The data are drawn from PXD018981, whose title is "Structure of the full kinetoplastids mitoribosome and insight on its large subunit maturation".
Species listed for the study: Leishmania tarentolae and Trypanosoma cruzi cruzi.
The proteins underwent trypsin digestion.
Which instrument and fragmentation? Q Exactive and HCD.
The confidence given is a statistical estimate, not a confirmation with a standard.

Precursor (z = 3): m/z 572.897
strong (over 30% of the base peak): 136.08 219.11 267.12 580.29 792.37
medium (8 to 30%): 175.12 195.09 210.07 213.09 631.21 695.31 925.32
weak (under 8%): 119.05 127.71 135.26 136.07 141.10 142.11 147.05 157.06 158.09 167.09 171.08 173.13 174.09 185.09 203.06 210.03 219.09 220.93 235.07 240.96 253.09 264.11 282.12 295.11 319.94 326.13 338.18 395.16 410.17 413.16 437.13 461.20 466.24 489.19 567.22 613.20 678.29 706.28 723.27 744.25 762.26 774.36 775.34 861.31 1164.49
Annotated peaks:
- 175.12: y1 +R
- 338.18: y2 +Y
- 466.24: y3 +Q
- 580.29: y4 +N
- 695.31: y5 +D
- 792.37: y6 +P
- 295.11: b2 +YM
- 489.19: b4 +GH
- 723.27: b6 +SM[Oxidation]
- 925.32: b8 +SD
- 158.09: y1-NH3
- 678.29: y5-NH3
- 774.36: y6-H2O
- 775.34: y6-NH3
- 267.12: a2
- 461.20: a4
- 167.09: internal GH-CO
- 185.09: internal DP-CO
- 195.09: internal GH
- 203.06: internal SD
- 213.09: internal DP
- 235.07: internal SM[Oxidation]
- 264.11: internal GHS-H2O
- 282.12: internal GHS
- 326.13: internal MGH
- 413.16: internal MGHS
- 437.13: internal SM[Oxidation]SD
- 136.08: Y immonium
Sequence: YMGHSM[Oxidation]SDPDNQYR
ID confidence: 99%
Mods: oxidation on M6; Molecular formula: C70H101N21O26S2; Calculated mass: 1715.6668 Da; Share of listed intensity explained: 69%; Backbone bonds with an ion: 9 of 13; Taxon: Leishmania tarentolae; Neutral mass: 1715.669 Da